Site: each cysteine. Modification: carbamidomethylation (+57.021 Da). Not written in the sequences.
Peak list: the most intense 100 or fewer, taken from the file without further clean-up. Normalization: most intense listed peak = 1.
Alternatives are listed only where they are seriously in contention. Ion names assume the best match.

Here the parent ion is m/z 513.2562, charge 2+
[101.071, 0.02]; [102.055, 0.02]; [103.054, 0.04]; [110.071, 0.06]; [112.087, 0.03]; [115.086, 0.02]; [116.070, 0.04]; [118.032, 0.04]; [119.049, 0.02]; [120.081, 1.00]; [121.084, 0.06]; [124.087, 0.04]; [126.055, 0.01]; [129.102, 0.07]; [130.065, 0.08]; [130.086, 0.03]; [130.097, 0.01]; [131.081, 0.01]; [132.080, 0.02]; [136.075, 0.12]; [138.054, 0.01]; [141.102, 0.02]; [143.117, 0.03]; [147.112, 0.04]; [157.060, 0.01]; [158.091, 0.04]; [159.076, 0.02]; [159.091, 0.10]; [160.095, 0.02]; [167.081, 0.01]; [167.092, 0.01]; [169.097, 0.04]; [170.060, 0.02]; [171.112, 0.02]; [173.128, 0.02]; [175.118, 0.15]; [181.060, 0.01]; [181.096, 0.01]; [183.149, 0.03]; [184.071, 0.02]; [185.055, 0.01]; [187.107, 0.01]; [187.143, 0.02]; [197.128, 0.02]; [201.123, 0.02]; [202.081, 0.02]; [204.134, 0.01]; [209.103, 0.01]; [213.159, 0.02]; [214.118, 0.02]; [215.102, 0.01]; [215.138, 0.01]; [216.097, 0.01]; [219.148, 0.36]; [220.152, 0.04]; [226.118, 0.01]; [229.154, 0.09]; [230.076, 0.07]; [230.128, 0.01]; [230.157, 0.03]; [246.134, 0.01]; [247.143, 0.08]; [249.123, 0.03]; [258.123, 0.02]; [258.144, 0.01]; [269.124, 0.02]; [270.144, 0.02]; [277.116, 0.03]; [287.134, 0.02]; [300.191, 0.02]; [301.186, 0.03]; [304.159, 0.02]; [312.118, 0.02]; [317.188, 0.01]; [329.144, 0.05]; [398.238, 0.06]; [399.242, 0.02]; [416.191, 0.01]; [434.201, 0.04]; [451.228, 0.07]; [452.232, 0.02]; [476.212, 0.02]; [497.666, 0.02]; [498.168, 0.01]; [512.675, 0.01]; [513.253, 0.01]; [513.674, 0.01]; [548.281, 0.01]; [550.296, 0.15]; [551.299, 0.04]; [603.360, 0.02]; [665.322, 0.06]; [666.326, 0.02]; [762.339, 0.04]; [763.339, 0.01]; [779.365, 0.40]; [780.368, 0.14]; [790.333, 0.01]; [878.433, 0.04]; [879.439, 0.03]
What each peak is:
| m/z | ion |
|---|---|
| 175.118 | y1 +R |
| 304.159 | y2 +E |
| 451.228 | y3 +F |
| 550.296 | y4 +V |
| 665.322 | y5 +D |
| 779.365 | y6 +N |
| 878.433 | y7 +V |
| 247.143 | b2 +FV |
| 476.212 | b4 +ND |
| 158.091 | y1-NH3 |
| 287.134 | y2-NH3 |
| 434.201 | y3-NH3 |
| 762.339 | y6-NH3 |
| 219.148 | a2 |
| 513.253 | precursor^2 |
| 187.107 | internal DV-CO |
| 202.081 | internal ND-CO |
| 214.118 | internal VN |
| 215.102 | internal DV |
| 230.076 | internal ND |
| 249.123 | internal FE-CO |
| 277.116 | internal FE |
| 329.144 | internal VND |
| 102.055 | imm. E |
| 112.087 | imm. R-NH3 |
| 120.081 | imm. F |
| 121.084 | imm. F iso1 |
| 220.152 | a2 iso1 |
| 452.232 | y3 iso1 |
| 551.299 | y4 iso1 |
| 666.326 | y5 iso1 |
| 763.339 | y6-NH3 iso1 |
| 780.368 | y6 iso1 |
| 879.439 | y7 iso1 |
Suggested sequence: FVNDVFER (confidence 0.99)
Calculated monoisotopic mass: 1024.4978 Da
Precursor error: +0.1 ppm
Matched intensity: 64%
Neutral mass: 1024.498 Da

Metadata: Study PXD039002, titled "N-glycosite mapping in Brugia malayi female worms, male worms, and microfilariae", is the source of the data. The specimen is from Brugia malayi. Recorded for this sample: material: microfilariae; time: microfilariae; treatment: PNGase F deglycosylation in 18O water; extract: total tryptic peptides (no enrichment). Digestion was done with trypsin. Spectra were acquired by HCD fragmentation; the instrument was Q Exactive.